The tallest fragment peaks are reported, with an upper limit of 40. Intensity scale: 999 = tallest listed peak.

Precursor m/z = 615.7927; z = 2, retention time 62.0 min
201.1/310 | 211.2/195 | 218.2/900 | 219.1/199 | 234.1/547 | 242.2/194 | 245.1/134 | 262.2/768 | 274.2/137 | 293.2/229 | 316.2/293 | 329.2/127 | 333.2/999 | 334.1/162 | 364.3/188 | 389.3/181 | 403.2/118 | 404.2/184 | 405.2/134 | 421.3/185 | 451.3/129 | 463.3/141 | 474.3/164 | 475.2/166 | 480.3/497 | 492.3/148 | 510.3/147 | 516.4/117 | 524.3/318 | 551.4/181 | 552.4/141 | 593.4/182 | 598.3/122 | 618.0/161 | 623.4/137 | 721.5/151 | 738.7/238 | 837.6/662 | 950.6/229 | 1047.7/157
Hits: {"NFAFIQYEAQ": "98%"}
Molecular formula: C58H79N13O17
Theoretical neutral mass: 1229.5717 Da
Error: -0.7 ppm
Intensity explained: 52%
Bond coverage: 6 of 9
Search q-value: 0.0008
Observed mass: 1229.571 Da
Residues whose order the peaks leave open: N1-F2, Y7-E8, A9-Q10
Peak annotations: [(218.2, "y2+ +AQ"), (510.3, "y4+ +YE"), (262.2, "b2+ +NF"), (333.2, "b3+ +A"), (480.3, "b4+ +F"), (593.4, "b5+ +I"), (721.5, "b6+ +Q"), (201.1, "y2-NH3+"), (329.2, "y3-H2O+"), (492.3, "y4-H2O+"), (245.1, "b2-NH3+"), (316.2, "b3-NH3+"), (463.3, "b4-NH3+"), (234.1, "a2+")]

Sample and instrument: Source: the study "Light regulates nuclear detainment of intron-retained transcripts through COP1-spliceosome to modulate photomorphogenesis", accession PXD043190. Source organism: Arabidopsis thaliana. Sample conditions: genotype: DCS4 overexpression (Flag tag); treatment: immunoprecipitation bait DCS4 (Flag tag). Protease for the digest: trypsin. MS instrument: Orbitrap Fusion | fragmentation: HCD. Fragment m/z values are accurate only to about 0.5.